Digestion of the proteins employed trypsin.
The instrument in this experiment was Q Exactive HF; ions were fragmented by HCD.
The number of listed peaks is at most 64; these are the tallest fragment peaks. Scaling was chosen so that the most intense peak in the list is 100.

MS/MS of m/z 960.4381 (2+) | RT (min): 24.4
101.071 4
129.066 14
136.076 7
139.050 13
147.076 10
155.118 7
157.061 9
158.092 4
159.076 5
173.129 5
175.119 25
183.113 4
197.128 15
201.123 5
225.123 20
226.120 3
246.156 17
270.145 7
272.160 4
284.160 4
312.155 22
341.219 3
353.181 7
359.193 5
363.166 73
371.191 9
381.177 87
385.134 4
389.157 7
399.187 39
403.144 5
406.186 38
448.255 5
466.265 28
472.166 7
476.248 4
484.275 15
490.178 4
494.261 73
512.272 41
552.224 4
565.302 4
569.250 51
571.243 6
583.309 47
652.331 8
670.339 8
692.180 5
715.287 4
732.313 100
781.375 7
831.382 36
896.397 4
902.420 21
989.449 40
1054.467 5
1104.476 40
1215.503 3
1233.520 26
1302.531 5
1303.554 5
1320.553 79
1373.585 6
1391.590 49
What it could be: {"QLSSLASEDSAVYYC(+57.02)AR": "90%"}
PTMs: carbamidomethylation on C15; Monoisotopic mass: 1918.8731 Da; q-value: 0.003; Order not shown by the fragments: Q1-L5
Fragment annotation: 732.313 y(5), 1320.553 y(11), 569.250 y(4), 1391.590 y(12), 583.309 b(6)-NH3, 512.272 b(5)-NH3, 1104.476 y(9), 989.449 y(8), 399.187 b(4)-NH3, 406.186 y(3), 831.382 y(6), 1233.520 y(10), 175.119 y(1), 312.155 b(3)-NH3, 902.420 y(7), 225.123 b(2)-NH3, 246.156 y(2), 670.339 b(7)-NH3, 389.157 y(3)-NH3, 136.076 immonium Y, 1373.585 y(12)-H2O, 173.129 int LS-CO, 201.123 int LS, 1302.531 y(11)-H2O, 159.076 int AS, 359.193 int SSLA, 403.144 int ASED, 272.160 int SLA, 552.224 y(4)-NH3, 101.071 a(1), 183.113 int LS-H2O, 158.092 y(1)-NH3, 715.287 y(5)-NH3, 1215.503 y(10)-H2O